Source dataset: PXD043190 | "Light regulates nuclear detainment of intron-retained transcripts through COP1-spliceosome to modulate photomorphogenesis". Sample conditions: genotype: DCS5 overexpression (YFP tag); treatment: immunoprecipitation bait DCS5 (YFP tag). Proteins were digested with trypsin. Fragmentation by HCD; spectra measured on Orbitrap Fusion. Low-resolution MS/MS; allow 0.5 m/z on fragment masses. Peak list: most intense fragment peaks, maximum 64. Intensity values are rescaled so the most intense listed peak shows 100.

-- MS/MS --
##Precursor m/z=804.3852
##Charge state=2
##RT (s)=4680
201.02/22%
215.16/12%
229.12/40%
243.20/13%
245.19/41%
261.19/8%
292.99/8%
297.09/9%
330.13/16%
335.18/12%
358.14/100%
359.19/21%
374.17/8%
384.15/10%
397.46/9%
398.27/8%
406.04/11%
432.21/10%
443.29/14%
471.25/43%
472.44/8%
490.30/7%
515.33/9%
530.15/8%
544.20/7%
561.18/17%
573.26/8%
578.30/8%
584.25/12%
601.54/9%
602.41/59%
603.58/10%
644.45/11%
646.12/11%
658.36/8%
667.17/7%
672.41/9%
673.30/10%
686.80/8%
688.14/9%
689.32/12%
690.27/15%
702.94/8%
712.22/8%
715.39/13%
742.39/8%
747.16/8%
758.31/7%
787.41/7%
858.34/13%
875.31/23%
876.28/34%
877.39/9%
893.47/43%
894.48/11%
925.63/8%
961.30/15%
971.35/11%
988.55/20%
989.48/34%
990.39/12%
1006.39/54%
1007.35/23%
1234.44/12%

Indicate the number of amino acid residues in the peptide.
It contains 15 residues.

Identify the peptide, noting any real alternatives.
YGNAATEGEIPMELL, 0.99

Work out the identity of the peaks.
y2 245.19; b3 335.18; y3 374.17; b4 406.04; b6-NH3 561.18; b6 578.30; y5-H2O 584.25; y5 602.41; y5 M+1 603.58; b7-H2O 689.32; b7-NH3 690.27; y6 715.39; b8-NH3 747.16; b9-H2O 875.31; b9-NH3 876.28; b9-NH3 M+1 877.39; b9 893.47; b9 M+1 894.48; b10-H2O 988.55; b10-NH3 989.48; b10-NH3 M+1 990.39; b10 1006.39; b10 M+1 1007.35; b12 1234.44